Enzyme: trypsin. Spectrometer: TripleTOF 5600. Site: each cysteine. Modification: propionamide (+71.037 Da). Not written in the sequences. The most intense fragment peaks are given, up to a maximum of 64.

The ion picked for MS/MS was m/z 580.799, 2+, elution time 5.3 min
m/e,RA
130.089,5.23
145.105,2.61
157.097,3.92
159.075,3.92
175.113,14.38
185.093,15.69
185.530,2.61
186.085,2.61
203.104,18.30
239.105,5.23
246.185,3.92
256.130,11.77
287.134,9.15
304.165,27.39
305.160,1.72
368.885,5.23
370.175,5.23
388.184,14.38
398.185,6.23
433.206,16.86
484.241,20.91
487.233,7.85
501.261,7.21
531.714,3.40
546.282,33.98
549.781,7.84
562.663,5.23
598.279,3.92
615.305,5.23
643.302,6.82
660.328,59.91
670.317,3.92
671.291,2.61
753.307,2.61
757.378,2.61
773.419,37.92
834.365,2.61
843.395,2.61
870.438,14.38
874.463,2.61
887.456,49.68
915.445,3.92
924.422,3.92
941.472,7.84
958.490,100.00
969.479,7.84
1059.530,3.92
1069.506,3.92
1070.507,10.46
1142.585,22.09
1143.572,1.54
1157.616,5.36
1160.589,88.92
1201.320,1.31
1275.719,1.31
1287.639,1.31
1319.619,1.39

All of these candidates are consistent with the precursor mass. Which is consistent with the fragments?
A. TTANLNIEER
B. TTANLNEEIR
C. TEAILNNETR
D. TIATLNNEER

Choose A, TTANLNIEER. b and y ions matched in the spectrum: 12 for A, 10 for B, 1 for C and 3 for D.

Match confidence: 99%
Fragment annotation: 185.093 [b2-H2O], 186.085 [internal AN], 203.104 [b2], 256.130 [b3-H2O], 287.134 [y2-NH3], 304.165 [y2], 370.175 [b4-H2O], 388.184 [b4], 433.206 [y3], 484.241 [b5-NH3], 501.261 [b5], 546.282 [y4], 598.279 [b6-NH3], 615.305 [b6], 643.302 [y5-NH3], 660.328 [y5], 773.419 [y6], 870.438 [y7-NH3], 887.456 [y7], 941.472 [y8-NH3], 958.490 [y8], 1059.530 [y9], 1160.589 [precursor]